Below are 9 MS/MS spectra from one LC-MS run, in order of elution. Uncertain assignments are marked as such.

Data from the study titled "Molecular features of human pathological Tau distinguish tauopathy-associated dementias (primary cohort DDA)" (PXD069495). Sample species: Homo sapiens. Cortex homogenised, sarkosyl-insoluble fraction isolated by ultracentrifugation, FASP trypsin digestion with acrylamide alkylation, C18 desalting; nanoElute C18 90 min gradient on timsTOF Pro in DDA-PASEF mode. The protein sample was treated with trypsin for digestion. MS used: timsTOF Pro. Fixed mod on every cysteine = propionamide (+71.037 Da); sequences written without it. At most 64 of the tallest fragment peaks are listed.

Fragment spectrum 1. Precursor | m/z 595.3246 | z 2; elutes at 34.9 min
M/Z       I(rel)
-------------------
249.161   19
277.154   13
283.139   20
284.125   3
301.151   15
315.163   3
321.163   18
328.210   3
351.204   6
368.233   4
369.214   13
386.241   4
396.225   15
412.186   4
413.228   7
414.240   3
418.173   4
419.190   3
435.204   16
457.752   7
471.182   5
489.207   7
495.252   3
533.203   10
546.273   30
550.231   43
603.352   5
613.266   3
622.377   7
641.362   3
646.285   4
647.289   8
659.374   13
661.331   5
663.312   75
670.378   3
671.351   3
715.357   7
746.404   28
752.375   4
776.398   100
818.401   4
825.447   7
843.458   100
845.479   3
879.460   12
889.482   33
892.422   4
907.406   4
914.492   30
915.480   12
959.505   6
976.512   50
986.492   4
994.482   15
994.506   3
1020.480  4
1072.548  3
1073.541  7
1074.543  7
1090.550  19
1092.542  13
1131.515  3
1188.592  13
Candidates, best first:
#1 VNSIIIDNCK (high)
Calculated mass: 1188.6173 Da
Fragment annotation: 776.398 is y6; 663.312 is y5; 976.512 is y8; 550.231 is y4; 889.482 is y7; 283.139 is b3-H2O; 1090.550 is y9; 321.163 is y2; 435.204 is y3; 396.225 is b4-H2O; 301.151 is b3; 533.203 is y4-NH3; 1074.543 is y9-NH3 iso1; 1073.541 is y9-NH3; 386.241 is a4; 646.285 is y5-NH3; 418.173 is y3-NH3; 284.125 is b3-NH3; 414.240 is b4; 1072.548 is y9-H2O

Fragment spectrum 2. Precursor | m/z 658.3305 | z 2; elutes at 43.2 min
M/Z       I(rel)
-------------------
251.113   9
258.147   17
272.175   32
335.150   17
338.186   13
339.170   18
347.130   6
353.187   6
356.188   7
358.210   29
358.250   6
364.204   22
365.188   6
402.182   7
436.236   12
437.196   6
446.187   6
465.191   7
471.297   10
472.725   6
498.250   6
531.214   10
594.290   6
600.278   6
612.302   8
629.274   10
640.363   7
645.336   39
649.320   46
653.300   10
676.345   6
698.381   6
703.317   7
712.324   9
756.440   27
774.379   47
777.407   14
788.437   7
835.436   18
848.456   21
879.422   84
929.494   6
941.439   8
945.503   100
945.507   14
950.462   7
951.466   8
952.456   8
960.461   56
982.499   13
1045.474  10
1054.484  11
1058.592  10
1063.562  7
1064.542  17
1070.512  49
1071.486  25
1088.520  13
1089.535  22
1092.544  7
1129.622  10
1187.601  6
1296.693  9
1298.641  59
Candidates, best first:
#1 QVQWECINPK (high)
Calculated mass: 1314.6391 Da
Fragment annotation: 960.461 is y7; 1070.512 is y8-H2O; 774.379 is y6; 649.320 is parent-H2O^2; 645.336 is y5; 358.210 is y3; 1071.486 is y8-NH3; 339.170 is b3-NH3; 338.186 is b3-H2O; 1088.520 is y8; 1054.484 is b8-H2O; 471.297 is y4; 653.300 is b5-H2O; 356.188 is b3; 402.182 is int(CIN); 1187.601 is y9; 594.290 is y9^2

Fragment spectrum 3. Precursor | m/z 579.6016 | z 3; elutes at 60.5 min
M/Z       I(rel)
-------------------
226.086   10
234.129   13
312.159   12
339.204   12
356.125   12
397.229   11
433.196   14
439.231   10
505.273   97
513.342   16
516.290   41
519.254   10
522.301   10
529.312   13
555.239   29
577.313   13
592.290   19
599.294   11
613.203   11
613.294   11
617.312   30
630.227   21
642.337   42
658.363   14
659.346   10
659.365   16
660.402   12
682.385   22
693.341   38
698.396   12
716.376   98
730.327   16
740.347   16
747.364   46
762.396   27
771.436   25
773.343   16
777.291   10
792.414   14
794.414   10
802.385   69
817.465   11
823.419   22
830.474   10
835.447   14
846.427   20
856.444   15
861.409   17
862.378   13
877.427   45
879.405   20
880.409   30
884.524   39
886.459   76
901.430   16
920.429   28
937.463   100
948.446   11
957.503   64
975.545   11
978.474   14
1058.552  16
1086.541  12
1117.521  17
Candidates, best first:
#1 EMENFEAPFHCLAK (fairly high)
Calculated mass: 1735.7698 Da
Fragment annotation: 505.273 is y4; 886.459 is y7; 957.503 is y8; 642.337 is y5; 617.312 is y10^2; 730.327 is y12-NH3^2; 1086.541 is y9

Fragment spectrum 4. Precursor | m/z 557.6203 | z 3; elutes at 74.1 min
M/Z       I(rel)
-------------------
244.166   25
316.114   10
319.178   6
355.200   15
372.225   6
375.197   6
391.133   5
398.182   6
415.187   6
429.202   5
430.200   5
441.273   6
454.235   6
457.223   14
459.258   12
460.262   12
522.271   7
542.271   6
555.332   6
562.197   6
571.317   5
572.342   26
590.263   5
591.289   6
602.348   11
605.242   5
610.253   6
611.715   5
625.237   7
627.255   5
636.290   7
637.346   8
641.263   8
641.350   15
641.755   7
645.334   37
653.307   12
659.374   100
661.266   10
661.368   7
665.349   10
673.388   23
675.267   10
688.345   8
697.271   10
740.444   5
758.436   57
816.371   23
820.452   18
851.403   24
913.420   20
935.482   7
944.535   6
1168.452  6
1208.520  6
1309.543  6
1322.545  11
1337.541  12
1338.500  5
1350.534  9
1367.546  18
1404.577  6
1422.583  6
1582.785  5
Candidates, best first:
#1 YPHPGLADFADNLIK (high)
Calculated mass: 1669.8464 Da
Fragment annotation: 244.166 is y4^2; 851.403 is b8; 673.388 is y6; 820.452 is y7; 602.348 is y5; 665.349 is b6; 637.346 is y12^2; 935.482 is y8; 398.182 is b3

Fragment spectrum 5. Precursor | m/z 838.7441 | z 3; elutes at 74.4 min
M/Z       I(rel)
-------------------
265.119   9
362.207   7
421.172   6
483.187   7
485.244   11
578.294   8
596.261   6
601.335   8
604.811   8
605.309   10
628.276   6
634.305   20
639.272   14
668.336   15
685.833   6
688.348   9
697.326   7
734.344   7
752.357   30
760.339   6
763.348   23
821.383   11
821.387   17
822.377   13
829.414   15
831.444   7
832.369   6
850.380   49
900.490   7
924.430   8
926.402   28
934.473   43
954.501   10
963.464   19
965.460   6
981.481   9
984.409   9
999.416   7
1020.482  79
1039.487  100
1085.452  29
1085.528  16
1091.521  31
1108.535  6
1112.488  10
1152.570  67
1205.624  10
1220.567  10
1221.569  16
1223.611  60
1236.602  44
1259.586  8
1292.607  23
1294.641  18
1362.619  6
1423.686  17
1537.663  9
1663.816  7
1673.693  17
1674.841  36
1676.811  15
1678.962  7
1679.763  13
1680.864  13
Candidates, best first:
#1 HPDSTTLCLIAAEAGLSEEETQK (high)
Calculated mass: 2513.1955 Da
Fragment annotation: 1039.487 is b9; 1020.482 is y9; 1152.570 is b10; 1223.611 is b11; 850.380 is y7; 1091.521 is y10; 752.357 is b7; 926.402 is b8; 763.348 is y6; 634.305 is y5; 963.464 is y8; 1294.641 is b12; 1423.686 is b13; 639.272 is b6; 1220.567 is y11; 734.344 is b7-H2O; 832.369 is y7-H2O

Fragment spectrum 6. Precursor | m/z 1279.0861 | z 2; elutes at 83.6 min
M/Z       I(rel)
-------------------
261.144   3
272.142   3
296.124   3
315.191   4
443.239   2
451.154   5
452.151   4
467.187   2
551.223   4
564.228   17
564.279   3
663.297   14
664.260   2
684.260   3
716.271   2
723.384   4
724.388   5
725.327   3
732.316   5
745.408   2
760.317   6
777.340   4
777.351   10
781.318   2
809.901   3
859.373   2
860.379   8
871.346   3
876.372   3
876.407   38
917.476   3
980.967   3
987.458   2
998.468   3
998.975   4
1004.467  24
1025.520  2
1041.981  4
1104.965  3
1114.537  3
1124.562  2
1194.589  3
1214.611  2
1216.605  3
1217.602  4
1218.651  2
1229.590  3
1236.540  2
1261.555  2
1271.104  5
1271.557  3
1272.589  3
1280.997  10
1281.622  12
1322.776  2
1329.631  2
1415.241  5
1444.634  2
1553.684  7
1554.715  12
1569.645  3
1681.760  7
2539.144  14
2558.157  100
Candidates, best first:
#1 DGDYIVNVQPIDDGWM(ox)YGTVQR (fairly high)
Calculated mass: 2556.1591 Da
Fragment annotation: 876.407 is b8; 1004.467 is b9; 564.228 is b5; 663.297 is b6; 777.351 is y13^2; 1681.760 is y14; 760.317 is b7-NH3; 777.340 is b7; 723.384 is y6; 1214.611 is b11; 859.373 is b8-NH3; 1329.631 is b12

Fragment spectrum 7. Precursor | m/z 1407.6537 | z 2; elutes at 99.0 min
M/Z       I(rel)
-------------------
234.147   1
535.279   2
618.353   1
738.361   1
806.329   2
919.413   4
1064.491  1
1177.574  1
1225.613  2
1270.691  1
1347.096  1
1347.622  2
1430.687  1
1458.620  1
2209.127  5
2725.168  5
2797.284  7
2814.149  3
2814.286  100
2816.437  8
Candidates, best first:
#1 LM(ox)SANASDLPLNIECFMNDLDVSSK (low)
Fragment annotation: 2814.286 is parent; 919.413 is b9; 806.329 is b8; 535.279 is y5; 1458.620 is y12; 234.147 is y2

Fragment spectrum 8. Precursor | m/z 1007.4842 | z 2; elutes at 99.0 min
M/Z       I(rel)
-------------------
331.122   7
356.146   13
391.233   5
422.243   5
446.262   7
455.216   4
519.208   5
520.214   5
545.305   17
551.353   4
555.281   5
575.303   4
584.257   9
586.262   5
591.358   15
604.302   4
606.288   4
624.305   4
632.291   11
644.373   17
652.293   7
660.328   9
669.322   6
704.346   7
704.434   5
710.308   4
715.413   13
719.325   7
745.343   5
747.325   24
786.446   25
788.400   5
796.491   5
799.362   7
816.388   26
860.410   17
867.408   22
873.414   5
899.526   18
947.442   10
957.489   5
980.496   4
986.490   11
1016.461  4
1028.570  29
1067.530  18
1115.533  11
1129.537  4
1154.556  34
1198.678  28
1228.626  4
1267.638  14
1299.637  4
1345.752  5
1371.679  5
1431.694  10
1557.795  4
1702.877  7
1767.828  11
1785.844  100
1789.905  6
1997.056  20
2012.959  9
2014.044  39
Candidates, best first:
#1 DLPEEYLSSIYEEIEGK (high)
Calculated mass: 2012.9466 Da
Fragment annotation: 1785.844 is y15; 1154.556 is y10; 747.325 is b6; 867.408 is y7; 1067.530 is y9; 860.410 is b7; 1267.638 is y11; 356.146 is int(PEE); 632.291 is int(PEEYL); 1767.828 is y15-H2O; 947.442 is b8; 584.257 is b5; 719.325 is a6; 704.346 is y6; 446.262 is y4; 519.208 is int(PEEY); 1129.537 is b10-H2O; 575.303 is y5; 1016.461 is b9-H2O; 980.496 is y8; 455.216 is b4

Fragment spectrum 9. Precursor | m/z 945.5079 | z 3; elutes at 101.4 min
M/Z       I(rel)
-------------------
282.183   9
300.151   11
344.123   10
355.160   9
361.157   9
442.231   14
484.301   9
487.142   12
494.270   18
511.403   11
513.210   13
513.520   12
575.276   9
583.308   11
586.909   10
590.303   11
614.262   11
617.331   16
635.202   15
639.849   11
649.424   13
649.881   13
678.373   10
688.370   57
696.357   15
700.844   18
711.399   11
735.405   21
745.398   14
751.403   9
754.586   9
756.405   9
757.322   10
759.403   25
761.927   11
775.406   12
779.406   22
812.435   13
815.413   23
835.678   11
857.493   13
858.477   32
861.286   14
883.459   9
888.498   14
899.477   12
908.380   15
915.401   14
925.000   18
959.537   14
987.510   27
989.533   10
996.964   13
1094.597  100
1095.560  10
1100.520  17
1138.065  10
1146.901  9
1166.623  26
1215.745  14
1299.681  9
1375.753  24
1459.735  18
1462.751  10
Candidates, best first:
#1 IVAFADAAVEPIDFPIAPVYAASM(ox)VLK (fairly high)
Calculated mass: 2833.4976 Da
Fragment annotation: 1094.597 is y10; 688.370 is b7; 858.477 is b9; 987.510 is b10; 759.403 is b8; 1375.753 is y13; 735.405 is y7; 1459.735 is b14; 617.331 is b6; 761.927 is y14^2; 639.849 is y12^2; 583.308 is y11^2; 484.301 is b5-H2O; 282.183 is int(PIA)